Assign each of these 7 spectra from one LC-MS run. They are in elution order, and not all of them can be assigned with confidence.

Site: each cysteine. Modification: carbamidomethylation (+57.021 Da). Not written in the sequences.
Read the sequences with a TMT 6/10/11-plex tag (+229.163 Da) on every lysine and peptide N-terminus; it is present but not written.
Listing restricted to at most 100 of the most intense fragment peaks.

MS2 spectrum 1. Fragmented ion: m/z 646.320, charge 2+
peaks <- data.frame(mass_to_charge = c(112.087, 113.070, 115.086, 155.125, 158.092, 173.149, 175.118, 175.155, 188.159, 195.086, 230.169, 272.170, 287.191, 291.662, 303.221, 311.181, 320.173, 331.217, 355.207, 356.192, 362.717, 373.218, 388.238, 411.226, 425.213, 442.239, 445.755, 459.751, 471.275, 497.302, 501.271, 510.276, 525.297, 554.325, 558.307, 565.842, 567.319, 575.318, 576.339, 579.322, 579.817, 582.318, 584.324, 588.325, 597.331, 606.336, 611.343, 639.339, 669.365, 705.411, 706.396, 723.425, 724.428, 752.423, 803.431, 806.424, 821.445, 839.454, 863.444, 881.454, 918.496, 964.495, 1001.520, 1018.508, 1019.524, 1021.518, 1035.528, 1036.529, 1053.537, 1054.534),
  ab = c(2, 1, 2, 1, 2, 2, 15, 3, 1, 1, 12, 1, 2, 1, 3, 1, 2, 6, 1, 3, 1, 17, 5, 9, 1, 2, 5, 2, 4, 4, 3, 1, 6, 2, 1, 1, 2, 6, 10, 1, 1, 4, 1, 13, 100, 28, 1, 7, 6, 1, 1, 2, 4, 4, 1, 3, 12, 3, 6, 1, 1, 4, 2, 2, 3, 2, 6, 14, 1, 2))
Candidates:
* TGHGGLS(+79.97)PTR | 99%
Peak identities: imm R-NH3 = 112.09, y1-NH3 = 158.09, y1 = 175.12, GH internal = 195.09, cleaved tag = 230.17, a1 = 303.22, b5(2+) = 320.17, b1 = 331.22, y3-H2O = 355.21, y3-NH3 = 356.19, y3 = 373.22, b2 = 388.24, b7-H3PO4(2+) = 411.23, y4-H3PO4 = 442.24, b8-H3PO4(2+) = 459.75, a3 = 497.30, b9-H3PO4(2+) = 510.28, b3 = 525.30, a4 = 554.33, b4 = 582.32, precursor-H3PO4(2+) = 597.33, a5 = 611.34, b5 = 639.34, y7-H3PO4 = 669.37, a6 = 724.43, b6 = 752.42, y8-H3PO4 = 806.42, b7-H3PO4 = 821.45, y9-H3PO4 = 863.44, b8-H3PO4 = 918.50

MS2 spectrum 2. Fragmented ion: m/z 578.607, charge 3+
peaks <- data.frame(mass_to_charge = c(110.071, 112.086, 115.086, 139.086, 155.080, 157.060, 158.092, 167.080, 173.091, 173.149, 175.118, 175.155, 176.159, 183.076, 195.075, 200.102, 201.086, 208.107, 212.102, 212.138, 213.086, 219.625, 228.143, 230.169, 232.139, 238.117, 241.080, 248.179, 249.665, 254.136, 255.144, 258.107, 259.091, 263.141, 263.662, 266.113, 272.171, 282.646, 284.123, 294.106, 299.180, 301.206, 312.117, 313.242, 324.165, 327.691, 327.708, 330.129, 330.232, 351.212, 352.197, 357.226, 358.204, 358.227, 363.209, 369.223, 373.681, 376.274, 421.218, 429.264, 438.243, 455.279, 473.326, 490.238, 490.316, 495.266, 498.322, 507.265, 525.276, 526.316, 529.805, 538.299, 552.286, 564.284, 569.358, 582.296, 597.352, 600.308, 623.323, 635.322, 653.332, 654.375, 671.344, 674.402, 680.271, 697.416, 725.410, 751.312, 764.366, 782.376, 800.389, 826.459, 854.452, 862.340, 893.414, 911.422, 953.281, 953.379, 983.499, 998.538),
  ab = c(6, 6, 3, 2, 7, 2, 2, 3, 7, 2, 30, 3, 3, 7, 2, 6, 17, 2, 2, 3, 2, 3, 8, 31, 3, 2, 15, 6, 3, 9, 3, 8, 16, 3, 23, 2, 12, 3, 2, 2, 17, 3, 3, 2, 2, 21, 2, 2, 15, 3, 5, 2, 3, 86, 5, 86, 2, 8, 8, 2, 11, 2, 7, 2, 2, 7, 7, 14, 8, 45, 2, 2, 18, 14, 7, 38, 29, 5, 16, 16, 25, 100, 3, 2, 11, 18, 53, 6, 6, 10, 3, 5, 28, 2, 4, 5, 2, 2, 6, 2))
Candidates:
* QPAAGAEEAGSS(+79.97)PPR | 98%
Peak identities: imm R-NH3 = 112.09, y1-NH3 = 158.09, AE-CO internal = 173.09, y1 = 175.12, AE-H2O internal = 183.08, AAG internal = 200.10, AE internal = 201.09, y4-H3PO4(2+) = 219.63, cleaved tag = 230.17, EE-H2O internal = 241.08, y2-NH3 = 255.14, GAE internal = 258.11, EE internal = 259.09, y5-H3PO4(2+) = 263.14, y2 = 272.17, AEE-H2O internal = 312.12, AEE internal = 330.13, a1 = 330.23, y3-H2O = 351.21, y3-NH3 = 352.20, b1 = 358.23, y3 = 369.22, y4-H3PO4 = 438.24, b2 = 455.28, a3 = 498.32, y5-H3PO4 = 525.28, b3 = 526.32, a4 = 569.36, y6-H3PO4 = 582.30, b4 = 597.35, y7-H3PO4 = 653.33, b5 = 654.38, y6 = 680.27, a6 = 697.42, b6 = 725.41, y7 = 751.31, y8-H3PO4 = 782.38, a7 = 826.46, b7 = 854.45, y8-H2O = 862.34, y9-H3PO4 = 911.42, b8 = 983.50

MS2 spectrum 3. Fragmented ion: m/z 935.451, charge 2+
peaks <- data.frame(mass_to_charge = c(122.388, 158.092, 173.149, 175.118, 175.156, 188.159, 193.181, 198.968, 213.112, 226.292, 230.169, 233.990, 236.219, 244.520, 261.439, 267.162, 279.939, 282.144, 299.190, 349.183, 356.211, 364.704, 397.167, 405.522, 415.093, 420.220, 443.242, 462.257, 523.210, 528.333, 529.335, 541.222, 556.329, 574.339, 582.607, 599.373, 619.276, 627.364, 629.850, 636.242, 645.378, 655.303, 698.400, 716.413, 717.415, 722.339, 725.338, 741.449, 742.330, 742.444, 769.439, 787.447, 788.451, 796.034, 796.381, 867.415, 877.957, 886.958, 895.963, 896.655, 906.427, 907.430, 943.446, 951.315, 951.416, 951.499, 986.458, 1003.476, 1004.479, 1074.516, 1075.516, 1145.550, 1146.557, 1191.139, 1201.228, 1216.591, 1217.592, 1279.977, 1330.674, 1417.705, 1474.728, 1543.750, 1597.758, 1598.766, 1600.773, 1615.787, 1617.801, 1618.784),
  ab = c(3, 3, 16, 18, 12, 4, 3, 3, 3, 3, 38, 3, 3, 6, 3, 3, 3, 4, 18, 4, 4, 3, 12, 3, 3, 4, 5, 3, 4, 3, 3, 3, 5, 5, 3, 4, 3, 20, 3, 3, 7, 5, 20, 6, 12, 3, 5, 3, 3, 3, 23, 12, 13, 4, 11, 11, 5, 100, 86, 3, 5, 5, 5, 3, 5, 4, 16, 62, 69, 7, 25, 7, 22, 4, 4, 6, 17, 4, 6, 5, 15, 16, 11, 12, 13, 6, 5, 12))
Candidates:
* S(+79.97)GSLAAAPPSSSQASSR | 99%
Peak identities: y1-NH3 = 158.09, y1 = 175.12, cleaved tag = 230.17, PPS internal = 282.14, y3 = 349.18, b2-H3PO4 = 356.21, b1 = 397.17, y4 = 420.22, b3-H3PO4 = 443.24, b3-H2O = 523.21, b3 = 541.22, b4-H3PO4 = 556.33, b5-H3PO4 = 627.36, b6-H3PO4 = 698.40, y7 = 722.34, b5 = 725.34, b7-H3PO4 = 769.44, b6 = 796.38, b7 = 867.42, y9 = 906.43, y9 13C = 907.43, y10-NH3 = 986.46, y10 = 1003.48, y10 13C = 1004.48, y11 = 1074.52, y12 = 1145.55, y13 = 1216.59

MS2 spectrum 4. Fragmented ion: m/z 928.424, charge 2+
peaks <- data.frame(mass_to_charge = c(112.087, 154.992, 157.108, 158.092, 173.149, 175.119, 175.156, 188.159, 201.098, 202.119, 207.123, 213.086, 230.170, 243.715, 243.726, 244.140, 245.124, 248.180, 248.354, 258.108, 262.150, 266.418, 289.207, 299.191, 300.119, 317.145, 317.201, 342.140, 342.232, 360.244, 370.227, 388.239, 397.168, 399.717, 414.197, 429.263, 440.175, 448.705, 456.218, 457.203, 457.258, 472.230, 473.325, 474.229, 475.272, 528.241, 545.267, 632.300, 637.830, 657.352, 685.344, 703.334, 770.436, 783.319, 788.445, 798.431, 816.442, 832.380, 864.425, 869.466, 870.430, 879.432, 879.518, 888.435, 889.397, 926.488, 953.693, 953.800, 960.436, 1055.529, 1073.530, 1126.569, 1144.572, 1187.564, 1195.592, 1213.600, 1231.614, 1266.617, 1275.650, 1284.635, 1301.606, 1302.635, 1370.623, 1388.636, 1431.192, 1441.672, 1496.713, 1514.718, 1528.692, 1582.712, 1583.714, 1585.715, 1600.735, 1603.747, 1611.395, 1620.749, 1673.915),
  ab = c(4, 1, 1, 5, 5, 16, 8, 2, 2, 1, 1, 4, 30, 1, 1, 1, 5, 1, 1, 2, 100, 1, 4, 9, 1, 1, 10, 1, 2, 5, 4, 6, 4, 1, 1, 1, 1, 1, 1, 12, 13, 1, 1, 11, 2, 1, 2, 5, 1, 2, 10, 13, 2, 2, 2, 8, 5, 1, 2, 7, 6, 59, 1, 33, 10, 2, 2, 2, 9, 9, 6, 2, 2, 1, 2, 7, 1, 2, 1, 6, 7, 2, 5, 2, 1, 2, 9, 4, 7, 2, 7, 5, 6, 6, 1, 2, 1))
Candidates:
* SAS(+79.97)GGNLAGEASAPDSR | 70%
* S(+79.97)ASGGNLAGEASAPDSR | 25%
The site of the modification is ambiguous.
Peak identities (top candidate): imm R-NH3 = 112.09, y1-H2O = 157.11, y1-NH3 = 158.09, y1 = 175.12, PD internal = 213.09, cleaved tag = 230.17, y2-H2O = 244.14, y2-NH3 = 245.12, AGE internal = 258.11, y2 = 262.15, a1 = 289.21, PDS internal = 300.12, b1 = 317.20, a2 = 360.24, b2-H2O = 370.23, b2 = 388.24, y4-H2O = 456.22, y4-NH3 = 457.20, b3-H3PO4 = 457.26, y4 = 474.23, y5-NH3 = 528.24, y5 = 545.27, y6 = 632.30, b6-H3PO4 = 685.34, y7 = 703.33, b6 = 783.32, b7-H3PO4 = 798.43, y8 = 832.38, b8-H3PO4 = 869.47, precursor-H3PO4(2+) = 879.43, y9 = 889.40, b9-H3PO4 = 926.49, y10 = 960.44, b10-H3PO4 = 1055.53, y11 = 1073.53, b11-H3PO4 = 1126.57, y12 = 1187.56, b12-H3PO4 = 1213.60, b13-H3PO4 = 1284.64, y14 = 1301.61, y15-H3PO4 = 1370.62, y16-H3PO4 = 1441.67, b15-H3PO4 = 1496.71

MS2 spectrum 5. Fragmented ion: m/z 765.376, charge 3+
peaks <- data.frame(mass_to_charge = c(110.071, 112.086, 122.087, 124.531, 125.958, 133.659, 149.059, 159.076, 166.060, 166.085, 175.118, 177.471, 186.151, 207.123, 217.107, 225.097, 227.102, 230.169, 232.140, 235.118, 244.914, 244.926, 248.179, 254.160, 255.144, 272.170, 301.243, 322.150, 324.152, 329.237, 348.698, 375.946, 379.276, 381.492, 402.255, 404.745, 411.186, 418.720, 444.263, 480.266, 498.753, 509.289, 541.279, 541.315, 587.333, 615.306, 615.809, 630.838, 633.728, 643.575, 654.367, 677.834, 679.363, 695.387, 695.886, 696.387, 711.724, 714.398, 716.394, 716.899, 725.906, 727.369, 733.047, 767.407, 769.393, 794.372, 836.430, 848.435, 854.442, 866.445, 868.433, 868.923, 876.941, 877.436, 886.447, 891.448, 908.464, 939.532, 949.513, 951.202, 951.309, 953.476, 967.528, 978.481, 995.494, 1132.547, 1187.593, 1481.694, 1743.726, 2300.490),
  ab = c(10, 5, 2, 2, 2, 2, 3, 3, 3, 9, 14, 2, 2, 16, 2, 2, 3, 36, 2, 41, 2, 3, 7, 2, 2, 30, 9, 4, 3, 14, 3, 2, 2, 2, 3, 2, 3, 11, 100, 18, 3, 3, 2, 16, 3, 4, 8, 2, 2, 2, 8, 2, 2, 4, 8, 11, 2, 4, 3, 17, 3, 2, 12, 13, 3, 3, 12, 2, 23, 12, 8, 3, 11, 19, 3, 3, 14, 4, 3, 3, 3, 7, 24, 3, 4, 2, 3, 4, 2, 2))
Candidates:
* VDPPESLPHSPDGAARS(+79.97)PR | 99%
Peak identities: imm H = 110.07, imm R-NH3 = 112.09, y1 = 175.12, PH-CO internal = 207.12, HS internal = 225.10, PE internal = 227.10, cleaved tag = 230.17, PH internal = 235.12, y2-H2O = 254.16, y2-NH3 = 255.14, y2 = 272.17, a1 = 301.24, PHS internal = 322.15, PPE internal = 324.15, b1 = 329.24, y7-H3PO4(2+) = 348.70, PPES internal = 411.19, b2 = 444.26, b3 = 541.32, y12-H3PO4(2+) = 615.31, y7-H3PO4 = 696.39, b5 = 767.41, b6-H2O = 836.43, b6 = 854.44, y17-H3PO4(2+) = 876.94, y17-H3PO4(2+) 13C = 877.44, y9-H3PO4 = 908.46, a7 = 939.53, b7-H2O = 949.51, b7 = 967.53, y10-H3PO4 = 995.49, y11-H3PO4 = 1132.55

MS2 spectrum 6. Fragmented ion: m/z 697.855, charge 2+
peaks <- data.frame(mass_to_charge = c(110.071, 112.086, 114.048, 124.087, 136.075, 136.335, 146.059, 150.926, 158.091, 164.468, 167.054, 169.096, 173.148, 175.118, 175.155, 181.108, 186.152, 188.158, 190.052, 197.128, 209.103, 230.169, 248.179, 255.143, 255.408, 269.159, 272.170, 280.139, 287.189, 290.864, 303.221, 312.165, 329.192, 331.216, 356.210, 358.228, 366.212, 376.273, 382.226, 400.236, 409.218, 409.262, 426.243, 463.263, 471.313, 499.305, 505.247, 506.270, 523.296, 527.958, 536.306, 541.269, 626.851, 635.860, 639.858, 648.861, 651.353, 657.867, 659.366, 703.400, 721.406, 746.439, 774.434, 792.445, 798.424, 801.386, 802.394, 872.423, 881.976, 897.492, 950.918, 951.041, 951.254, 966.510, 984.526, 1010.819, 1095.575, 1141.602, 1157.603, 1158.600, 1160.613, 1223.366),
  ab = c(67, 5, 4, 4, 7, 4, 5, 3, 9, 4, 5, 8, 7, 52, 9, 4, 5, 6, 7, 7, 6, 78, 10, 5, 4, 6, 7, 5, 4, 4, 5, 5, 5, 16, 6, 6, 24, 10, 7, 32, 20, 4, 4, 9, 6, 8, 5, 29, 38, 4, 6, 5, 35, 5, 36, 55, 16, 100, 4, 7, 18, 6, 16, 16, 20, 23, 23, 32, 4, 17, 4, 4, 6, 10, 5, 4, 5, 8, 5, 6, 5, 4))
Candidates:
* TS(+79.97)VFGAPPPGR | 95%
Peak identities: imm R-NH3 = 112.09, y1-NH3 = 158.09, y1 = 175.12, cleaved tag = 230.17, a1 = 303.22, y3-NH3 = 312.17, y3 = 329.19, b1 = 331.22, b2-H3PO4 = 400.24, y4-NH3 = 409.22, y4 = 426.24, b3-H3PO4 = 499.31, y5-NH3 = 506.27, y5 = 523.30, precursor-H3PO4(2+) = 648.86, y7 = 651.35, b5-H3PO4 = 703.40, b6-H3PO4 = 774.43, y8 = 798.42, y9 = 897.49, y10-H3PO4 = 966.51

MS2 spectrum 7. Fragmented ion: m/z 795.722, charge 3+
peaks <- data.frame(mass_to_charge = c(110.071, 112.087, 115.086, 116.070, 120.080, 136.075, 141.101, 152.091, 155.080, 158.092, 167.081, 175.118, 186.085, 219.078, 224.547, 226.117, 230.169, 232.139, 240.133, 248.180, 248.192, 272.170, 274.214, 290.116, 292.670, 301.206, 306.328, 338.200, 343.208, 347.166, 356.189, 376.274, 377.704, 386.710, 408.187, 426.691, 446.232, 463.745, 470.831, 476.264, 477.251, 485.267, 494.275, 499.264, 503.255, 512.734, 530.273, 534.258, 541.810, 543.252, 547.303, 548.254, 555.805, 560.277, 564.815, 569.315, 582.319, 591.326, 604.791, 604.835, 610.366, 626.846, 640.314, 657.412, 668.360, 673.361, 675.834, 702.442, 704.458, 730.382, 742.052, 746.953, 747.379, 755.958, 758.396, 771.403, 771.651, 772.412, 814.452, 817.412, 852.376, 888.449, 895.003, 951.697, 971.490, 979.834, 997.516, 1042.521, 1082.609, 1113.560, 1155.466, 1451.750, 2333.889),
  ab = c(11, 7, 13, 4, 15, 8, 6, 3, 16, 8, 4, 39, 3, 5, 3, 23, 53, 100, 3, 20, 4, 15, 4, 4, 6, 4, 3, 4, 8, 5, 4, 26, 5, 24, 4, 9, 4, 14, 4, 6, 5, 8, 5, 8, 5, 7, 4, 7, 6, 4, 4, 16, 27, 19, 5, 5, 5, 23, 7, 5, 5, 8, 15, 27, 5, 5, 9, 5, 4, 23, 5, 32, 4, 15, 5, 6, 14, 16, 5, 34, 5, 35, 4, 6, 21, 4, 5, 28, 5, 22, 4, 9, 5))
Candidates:
* RES(+79.97)TSPGALAAM(+15.99)ASGLGGVDGR | 65%
* RESTS(+79.97)PGALAAM(+15.99)ASGLGGVDGR | 30%
The site of the modification is ambiguous.
Peak identities (top candidate): imm R-NH3 = 112.09, PG internal = 155.08, y1-NH3 = 158.09, y1 = 175.12, AM(+15.99) internal = 219.08, PGA internal = 226.12, cleaved tag = 230.17, y2 = 232.14, AAM(+15.99) internal = 290.12, b3-H3PO4(2+) = 292.67, y3 = 347.17, b5-H3PO4(2+) = 386.71, b5-H2O(2+) = 426.69, y4 = 446.23, b7-H3PO4(2+) = 463.75, b8-H3PO4(2+) = 499.26, y5 = 503.26, b7(2+) = 512.73, y6-NH3 = 543.25, b8(2+) = 548.25, b9-H3PO4(2+) = 555.81, y6 = 560.28, b10-H3PO4(2+) = 591.33, b9(2+) = 604.79, b11-H3PO4(2+) = 626.85, b10(2+) = 640.31, y7 = 673.36, b11(2+) = 675.83, y8 = 730.38, b5-H3PO4 = 772.41, y9 = 817.41, b5-H2O = 852.38, y10 = 888.45, y11-CH4SO = 971.49, b8-H3PO4 = 997.52, y12-CH4SO = 1042.52, y13-CH4SO = 1113.56, y17-CH4SO = 1451.75

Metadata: Sampled organism(s): Chlamydomonas reinhardtii. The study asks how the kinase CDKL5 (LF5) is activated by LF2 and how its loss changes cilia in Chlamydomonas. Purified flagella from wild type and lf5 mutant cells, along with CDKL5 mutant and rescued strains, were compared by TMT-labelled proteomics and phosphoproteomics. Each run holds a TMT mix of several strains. Experimental condition: method: TMT 6-plex, Q Exactive Plus. Protease for the digest: trypsin. Which fragmentation method? HCD.